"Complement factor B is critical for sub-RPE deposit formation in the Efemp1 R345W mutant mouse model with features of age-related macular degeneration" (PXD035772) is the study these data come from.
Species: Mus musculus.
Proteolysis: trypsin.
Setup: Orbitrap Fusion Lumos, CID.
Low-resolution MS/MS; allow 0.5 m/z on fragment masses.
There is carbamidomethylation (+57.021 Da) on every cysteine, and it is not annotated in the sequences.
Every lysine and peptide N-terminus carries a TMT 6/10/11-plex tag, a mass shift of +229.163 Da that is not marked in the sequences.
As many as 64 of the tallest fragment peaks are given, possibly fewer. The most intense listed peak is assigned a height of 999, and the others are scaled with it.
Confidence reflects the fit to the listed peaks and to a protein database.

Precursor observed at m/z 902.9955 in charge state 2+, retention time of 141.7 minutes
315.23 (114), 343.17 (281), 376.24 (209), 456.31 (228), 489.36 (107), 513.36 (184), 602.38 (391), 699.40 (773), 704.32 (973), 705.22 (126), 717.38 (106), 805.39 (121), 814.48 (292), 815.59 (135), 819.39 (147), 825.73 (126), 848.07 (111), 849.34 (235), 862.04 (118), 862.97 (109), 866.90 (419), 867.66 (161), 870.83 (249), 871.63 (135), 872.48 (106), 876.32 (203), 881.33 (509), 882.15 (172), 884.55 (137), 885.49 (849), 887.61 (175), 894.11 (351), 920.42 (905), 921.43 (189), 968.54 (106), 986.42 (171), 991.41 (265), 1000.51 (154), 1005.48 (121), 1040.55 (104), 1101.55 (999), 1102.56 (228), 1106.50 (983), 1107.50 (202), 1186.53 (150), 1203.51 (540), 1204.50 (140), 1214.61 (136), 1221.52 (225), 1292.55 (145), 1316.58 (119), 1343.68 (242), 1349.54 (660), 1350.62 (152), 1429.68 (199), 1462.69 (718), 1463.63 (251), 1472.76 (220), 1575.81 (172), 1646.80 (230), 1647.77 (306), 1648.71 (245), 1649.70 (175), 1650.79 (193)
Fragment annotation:
376.24: y(1) +K
489.36: y(2) +L
602.38: y(3) +I
717.38: y(4) +D
814.48: y(5) +P
885.49: y(6) +A
1000.51: y(7) +D
1186.53: y(9) +GE
805.39: b(5)
920.42: b(6) +D
991.41: b(7) +A
1203.51: b(9) +PD
1316.58: b(10) +I
1429.68: b(11) +L
699.40: y(4)-H2O
894.11: p-H2O^2
815.59: y(5) iso1
921.43: b(6) iso1
1204.50: b(9) iso1
Proposed peptide: FQNGEDAPDILK
ID confidence: 99%
Molecular formula: C75[13C]8H131N17[15N]2O25; Intensity explained: 33%; Bond coverage: 8 of 11; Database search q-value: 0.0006; Protein match: Sodium-dependent phosphate transport protein 2B (Slc34a2, Q9DBP0)